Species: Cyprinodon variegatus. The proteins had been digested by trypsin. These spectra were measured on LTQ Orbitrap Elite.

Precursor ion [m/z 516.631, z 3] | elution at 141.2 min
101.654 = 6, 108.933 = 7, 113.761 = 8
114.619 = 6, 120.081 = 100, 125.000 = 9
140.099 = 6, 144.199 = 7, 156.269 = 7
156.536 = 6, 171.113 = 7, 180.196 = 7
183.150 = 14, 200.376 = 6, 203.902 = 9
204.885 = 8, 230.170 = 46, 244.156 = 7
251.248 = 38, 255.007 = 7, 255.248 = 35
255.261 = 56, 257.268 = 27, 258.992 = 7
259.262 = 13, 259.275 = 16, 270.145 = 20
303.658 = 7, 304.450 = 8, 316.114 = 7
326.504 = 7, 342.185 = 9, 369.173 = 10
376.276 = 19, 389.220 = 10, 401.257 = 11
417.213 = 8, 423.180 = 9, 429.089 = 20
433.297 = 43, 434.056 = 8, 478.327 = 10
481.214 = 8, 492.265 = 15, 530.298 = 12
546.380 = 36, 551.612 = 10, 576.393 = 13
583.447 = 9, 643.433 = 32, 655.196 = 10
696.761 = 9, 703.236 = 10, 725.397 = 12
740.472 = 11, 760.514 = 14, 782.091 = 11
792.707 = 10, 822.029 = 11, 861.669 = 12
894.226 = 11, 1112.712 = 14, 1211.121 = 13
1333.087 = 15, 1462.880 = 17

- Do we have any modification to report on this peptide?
  Yes. To be listed: a TMT 6/10/11-plex tag on K12.

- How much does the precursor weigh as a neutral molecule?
  The value is 1546.871 Da, the product of (m/z − 1.00728) and 3.

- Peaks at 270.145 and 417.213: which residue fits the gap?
  The gap comes to 147.068. The residue that fits is phenylalanine (F), residue mass 147.068.

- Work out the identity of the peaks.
  376.276 y1 +K[+229.1629] | 433.297 y2 +G | 546.380 y3 +L | 643.433 y4 +P | 270.145 b3 +TPA | 417.213 b4 +F | 530.298 b5 +L | 171.113 a2 | 389.220 a4 | 120.081 F immonium | 230.170 cleaved tag

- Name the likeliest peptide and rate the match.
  {"TPAFLNNFPLGK[+229.1629]": "99%"}

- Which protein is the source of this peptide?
  Eukaryotic translation elongation factor 1 gamma (A0A3Q2GQB4), residues 24 to 35.

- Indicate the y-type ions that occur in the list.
  y1, y2, y3 and y4.

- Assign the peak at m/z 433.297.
  It is y2 at m/z 433.297: the last 2 residues (GK), charge 1+.